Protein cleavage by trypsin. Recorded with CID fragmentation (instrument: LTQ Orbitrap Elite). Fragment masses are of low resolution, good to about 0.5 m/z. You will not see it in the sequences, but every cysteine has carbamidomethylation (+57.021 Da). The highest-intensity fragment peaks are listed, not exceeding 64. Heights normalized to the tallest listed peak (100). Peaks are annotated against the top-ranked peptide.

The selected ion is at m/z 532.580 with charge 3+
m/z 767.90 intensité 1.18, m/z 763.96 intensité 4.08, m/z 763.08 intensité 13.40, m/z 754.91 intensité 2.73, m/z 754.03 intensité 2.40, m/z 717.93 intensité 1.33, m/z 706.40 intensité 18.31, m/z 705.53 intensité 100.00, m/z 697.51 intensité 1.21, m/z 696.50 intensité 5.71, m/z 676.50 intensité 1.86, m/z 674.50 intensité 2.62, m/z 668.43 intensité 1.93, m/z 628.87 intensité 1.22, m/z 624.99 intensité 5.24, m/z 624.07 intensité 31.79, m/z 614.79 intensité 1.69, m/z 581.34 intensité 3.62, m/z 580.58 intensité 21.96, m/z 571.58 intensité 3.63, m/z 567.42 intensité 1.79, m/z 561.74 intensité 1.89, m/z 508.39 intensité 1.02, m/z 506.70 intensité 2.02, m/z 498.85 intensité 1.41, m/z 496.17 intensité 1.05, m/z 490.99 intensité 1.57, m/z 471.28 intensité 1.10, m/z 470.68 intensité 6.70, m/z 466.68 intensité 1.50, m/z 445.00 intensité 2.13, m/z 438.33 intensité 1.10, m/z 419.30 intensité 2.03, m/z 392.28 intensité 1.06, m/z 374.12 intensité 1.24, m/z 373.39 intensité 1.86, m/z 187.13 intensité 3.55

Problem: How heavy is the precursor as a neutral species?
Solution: The neutral mass is 1594.718 Da, from (m/z − 1.00728) × 3.

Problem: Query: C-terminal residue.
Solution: Lysine, i.e. K.

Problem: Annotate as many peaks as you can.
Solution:
* 580.58 = y9++
* 624.07 = y10++
* 705.53 = y11++
* 470.68 = y11+++
* 763.08 = y12++
* 187.13 = b2+
* 696.50 = y11-H2O++
* 754.03 = y12-H2O++
* 419.30 = b4-H2O+

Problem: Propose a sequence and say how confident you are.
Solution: ADYSENTFTEYKK [very high]

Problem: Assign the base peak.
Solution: m/z 705.53, ion y11++, the last 11 residues (YSENTFTEYKK), charge 2+.

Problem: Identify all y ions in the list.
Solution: y9, y10, y11 and y12.

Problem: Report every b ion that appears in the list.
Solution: b2.